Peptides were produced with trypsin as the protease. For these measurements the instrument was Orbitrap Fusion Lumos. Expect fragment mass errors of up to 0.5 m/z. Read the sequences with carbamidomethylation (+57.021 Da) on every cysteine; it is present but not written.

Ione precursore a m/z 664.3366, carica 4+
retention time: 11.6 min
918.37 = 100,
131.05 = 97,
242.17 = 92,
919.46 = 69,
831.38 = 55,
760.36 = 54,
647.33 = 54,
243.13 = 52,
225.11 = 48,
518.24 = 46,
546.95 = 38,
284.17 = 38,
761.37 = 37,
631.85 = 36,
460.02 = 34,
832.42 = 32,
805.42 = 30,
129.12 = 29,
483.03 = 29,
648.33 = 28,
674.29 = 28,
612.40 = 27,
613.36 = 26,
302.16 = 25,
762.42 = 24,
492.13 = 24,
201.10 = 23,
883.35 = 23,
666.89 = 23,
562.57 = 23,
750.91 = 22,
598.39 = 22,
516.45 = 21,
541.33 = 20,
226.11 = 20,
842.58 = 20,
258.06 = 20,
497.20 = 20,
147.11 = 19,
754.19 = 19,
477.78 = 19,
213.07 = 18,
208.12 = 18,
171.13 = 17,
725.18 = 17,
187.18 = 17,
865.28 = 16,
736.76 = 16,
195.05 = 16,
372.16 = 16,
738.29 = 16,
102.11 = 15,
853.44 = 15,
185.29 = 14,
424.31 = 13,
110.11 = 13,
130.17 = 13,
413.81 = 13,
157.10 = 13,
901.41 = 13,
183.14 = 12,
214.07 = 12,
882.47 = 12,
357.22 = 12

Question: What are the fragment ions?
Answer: 147.11 y1, 518.24 y4, 647.33 y5, 760.36 y6, 831.38 y7, 918.37 y8, 516.45 y9++, 666.89 y12++, 805.42 y22+++, 242.17 b2, 674.29 b6, 882.47 b8, 612.40 b11++, 258.06 y2-H2O, 901.41 y8-NH3, 225.11 b2-NH3, 865.28 b8-NH3, 110.11 Imm-H, 648.33 y5 13C, 832.42 y7 13C, 919.46 y8 13C

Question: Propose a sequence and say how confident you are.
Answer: LQEDTSAHQNVVAETLSALENKEK
Probability correct: 99%